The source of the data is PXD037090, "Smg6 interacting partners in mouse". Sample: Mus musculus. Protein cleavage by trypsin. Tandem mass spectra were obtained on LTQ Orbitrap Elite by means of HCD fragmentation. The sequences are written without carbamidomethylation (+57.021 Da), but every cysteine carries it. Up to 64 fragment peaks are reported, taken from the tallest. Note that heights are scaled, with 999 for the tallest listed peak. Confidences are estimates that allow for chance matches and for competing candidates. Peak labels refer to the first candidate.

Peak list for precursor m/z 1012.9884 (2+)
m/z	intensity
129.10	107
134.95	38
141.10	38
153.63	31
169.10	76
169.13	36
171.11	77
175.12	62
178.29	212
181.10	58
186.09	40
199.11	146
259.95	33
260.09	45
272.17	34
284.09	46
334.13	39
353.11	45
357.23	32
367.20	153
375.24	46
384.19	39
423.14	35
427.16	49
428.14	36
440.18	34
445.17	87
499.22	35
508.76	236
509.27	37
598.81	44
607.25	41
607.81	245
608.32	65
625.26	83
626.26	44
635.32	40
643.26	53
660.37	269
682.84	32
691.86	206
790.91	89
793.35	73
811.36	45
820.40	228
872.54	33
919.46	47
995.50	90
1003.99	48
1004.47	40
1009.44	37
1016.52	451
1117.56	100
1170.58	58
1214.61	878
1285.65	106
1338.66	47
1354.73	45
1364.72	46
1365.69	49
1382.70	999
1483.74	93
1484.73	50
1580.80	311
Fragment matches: y1 +R (175.12); y3 +SL (375.24); y6 +PST (660.37); y7 +C (820.40); y8 +V (919.46); y9 +P (1016.52); y10 +T (1117.56); y11 +P (1214.61); y11²⁺ (607.81); y12 +A (1285.65); y13 +P (1382.70); y13²⁺ (691.86); y14 +T (1483.74); y15 +P (1580.80); y15²⁺ (790.91); b2 +GQ (186.09); b5 +DGS (445.17); b7 +PT (643.26); b9 +PA (811.36); b11 +PT (1009.44); y3-H2O (357.23); y11-H2O²⁺ (598.81); y13-H2O (1364.72); y13-NH3 (1365.69); y13-H2O²⁺ (682.84); b3-NH3 (284.09); b5-H2O (427.16); b5-NH3 (428.14); b7-H2O (625.26); b9-H2O (793.35); precursor-H2O²⁺ (1003.99); precursor-NH3²⁺ (1004.47); int. PA-CO (141.10); int. PA (169.10); int. PT-CO (171.11); int. PT-H2O (181.10); int. PT (199.11); int. DGS (260.09); int. PTPA (367.20)
Top candidate: GQDGSPTPAPTPVCPSTSLR
Match confidence: very strong, 99%
Modified residues: only the fixed ones | Theoretical neutral mass: 2023.9633 Da | Share of listed intensity explained: 79% | Bond coverage: 13 of 19 | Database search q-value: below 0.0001 | Neutral mass: 2023.962 Da